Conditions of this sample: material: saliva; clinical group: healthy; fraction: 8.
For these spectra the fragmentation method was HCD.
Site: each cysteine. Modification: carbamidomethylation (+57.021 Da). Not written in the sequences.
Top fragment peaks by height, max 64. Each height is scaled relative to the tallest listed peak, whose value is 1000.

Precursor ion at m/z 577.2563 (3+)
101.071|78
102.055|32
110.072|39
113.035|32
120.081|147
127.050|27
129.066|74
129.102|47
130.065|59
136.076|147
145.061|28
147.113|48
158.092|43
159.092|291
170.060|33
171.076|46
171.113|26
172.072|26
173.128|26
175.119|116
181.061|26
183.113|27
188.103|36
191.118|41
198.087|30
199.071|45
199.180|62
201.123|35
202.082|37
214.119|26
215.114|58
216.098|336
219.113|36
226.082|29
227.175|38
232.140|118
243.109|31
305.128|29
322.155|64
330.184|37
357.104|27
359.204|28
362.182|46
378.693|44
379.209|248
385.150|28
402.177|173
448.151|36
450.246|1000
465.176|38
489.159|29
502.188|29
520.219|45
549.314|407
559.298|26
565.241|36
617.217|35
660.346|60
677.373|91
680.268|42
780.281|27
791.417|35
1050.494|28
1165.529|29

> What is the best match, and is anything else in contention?
TNWYDN[+0.9840]GSNQVAFGR
Conf.: 0.98

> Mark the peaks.
101.071 = immonium Q, 120.081 = immonium F, 127.050 = internal GS-H2O, 136.076 = immonium Y, 145.061 = internal GS, 158.092 = y1-NH3, 159.092 = immonium W, 171.113 = internal VA, 175.119 = y1, 188.103 = a2, 191.118 = internal AF-CO, 198.087 = b2-H2O, 199.071 = b2-NH3, 202.082 = internal SN, 215.114 = y2-NH3, 216.098 = b2, 219.113 = internal AF, 232.140 = y2, 243.109 = internal NQ, 362.182 = y3-NH3, 379.209 = y3, 385.150 = b3-NH3, 402.177 = b3, 450.246 = y4, 465.176 = internal WYD, 549.314 = y5, 565.241 = b4, 660.346 = y6-NH3, 677.373 = y6, 680.268 = b5, 791.417 = y7, 1050.494 = y10, 1165.529 = y11

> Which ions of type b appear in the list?
b2, b3, b4 and b5.

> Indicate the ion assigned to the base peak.
The identity of the m/z 450.246 peak is y4: the last 4 residues (AFGR), charge 1+.

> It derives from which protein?
Pancreatic alpha-amylase (AMY2A, P04746), residues 422 to 436; the same sequence is also encoded elsewhere (other genes: 4).